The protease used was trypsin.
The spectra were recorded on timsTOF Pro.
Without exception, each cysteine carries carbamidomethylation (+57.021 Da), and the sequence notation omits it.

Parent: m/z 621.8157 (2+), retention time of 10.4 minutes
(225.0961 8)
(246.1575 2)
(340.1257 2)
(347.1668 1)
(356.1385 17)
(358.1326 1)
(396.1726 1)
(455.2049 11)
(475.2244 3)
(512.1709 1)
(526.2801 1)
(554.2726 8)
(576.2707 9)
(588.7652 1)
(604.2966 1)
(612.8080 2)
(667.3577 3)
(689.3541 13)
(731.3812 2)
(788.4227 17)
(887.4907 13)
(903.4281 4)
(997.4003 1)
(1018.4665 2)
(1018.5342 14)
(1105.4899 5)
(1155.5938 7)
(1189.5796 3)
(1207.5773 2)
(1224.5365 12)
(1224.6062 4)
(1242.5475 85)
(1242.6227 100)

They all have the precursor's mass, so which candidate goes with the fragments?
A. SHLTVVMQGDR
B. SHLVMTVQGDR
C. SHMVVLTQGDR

Pick C, SHMVVLTQGDR.

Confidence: confident
Explained peaks: 347.1668 [y_3 +GDR] | 475.2244 [y_4 +Q] | 576.2707 [y_5 +T] | 689.3541 [y_6 +L] | 788.4227 [y_7 +V] | 887.4907 [y_8 +V] | 1018.5342 [y_9 +M] | 1155.5938 [y_10 +H] | 225.0961 [b_2 +SH] | 356.1385 [b_3 +M] | 455.2049 [b_4 +V] | 554.2726 [b_5 +V] | 667.3577 [b_6 +L] | 526.2801 [a_5] | 612.8080 [p-H2O 2+] | 1242.6227 [p]